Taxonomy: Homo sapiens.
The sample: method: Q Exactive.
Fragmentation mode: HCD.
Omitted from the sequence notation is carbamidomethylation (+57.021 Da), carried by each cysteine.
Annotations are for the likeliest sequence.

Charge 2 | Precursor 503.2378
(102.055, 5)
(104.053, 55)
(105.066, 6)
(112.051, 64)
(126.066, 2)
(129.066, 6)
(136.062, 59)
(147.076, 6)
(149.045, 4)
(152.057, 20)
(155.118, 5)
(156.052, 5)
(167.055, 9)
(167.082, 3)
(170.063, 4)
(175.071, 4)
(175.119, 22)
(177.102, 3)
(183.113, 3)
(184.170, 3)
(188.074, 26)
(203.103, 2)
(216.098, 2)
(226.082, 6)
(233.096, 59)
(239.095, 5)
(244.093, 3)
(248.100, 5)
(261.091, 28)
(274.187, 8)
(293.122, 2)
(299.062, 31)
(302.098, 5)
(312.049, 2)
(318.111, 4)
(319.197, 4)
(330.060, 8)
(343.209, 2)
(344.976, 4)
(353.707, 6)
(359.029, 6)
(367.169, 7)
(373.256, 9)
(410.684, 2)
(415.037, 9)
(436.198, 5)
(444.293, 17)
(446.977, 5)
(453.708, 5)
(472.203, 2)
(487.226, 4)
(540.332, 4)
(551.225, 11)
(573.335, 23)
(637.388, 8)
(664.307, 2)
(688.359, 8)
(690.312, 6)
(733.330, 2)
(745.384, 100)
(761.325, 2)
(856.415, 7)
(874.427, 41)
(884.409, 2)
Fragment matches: 175.119 [y1 +R], 274.187 [y2 +V], 373.256 [y3 +V], 444.293 [y4 +A], 573.335 [y5 +E], 688.359 [y6 +D], 745.384 [y7 +G], 874.427 [y8 +E], 261.091 [b2 +ME], 318.111 [b3 +G], 856.415 [y8-H2O], 233.096 [a2], 302.098 [EGD internal], 102.055 [E immonium], 104.053 [M immonium]
Hits:
1) MEGDEAVVR (prob. 0.99)
Modifications: none
Monoisotopic mass: 1004.4597 Da
Intensity explained: 50%
Protein: U5 small nuclear ribonucleoprotein 200 kDa helicase (SNRNP200, O75643)
Location: 229-237
Taxon: Homo sapiens
Precursor neutral mass: 1004.461 Da
Order taken from the database: none